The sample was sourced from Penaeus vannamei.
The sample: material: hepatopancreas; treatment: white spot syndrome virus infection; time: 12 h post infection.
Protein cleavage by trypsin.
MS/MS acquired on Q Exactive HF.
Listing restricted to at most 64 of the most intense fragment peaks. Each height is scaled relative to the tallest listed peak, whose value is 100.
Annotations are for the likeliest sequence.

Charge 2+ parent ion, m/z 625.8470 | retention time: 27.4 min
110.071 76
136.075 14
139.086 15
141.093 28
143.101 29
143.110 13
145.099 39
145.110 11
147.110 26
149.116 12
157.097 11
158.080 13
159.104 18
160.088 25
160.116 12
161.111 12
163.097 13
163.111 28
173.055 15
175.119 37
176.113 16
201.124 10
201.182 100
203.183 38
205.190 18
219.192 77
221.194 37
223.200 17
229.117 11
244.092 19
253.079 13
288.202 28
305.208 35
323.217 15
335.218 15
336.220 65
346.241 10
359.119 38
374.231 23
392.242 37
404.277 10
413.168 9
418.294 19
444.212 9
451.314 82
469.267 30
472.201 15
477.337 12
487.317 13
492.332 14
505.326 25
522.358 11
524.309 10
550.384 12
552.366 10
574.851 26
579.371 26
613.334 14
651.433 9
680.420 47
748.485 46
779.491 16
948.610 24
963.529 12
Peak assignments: y1 +K[iTRAQ8plex] at 451.314 | y2 +A at 522.358 | y3 +G at 579.371 | y4 +T at 680.420 | y5 +V at 779.491 | b2 +DG at 173.055 | b3 +A at 244.092 | b4 +D at 359.119 | b5 +L at 472.201 | y2-NH3 at 505.326
Candidate: DGADLVTGAK[iTRAQ8plex] - 99%
PTMs: an iTRAQ 8-plex tag on K10
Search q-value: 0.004
Taxon: Penaeus vannamei
Observed mass: 1249.679 Da
Order taken from the database: D1-G2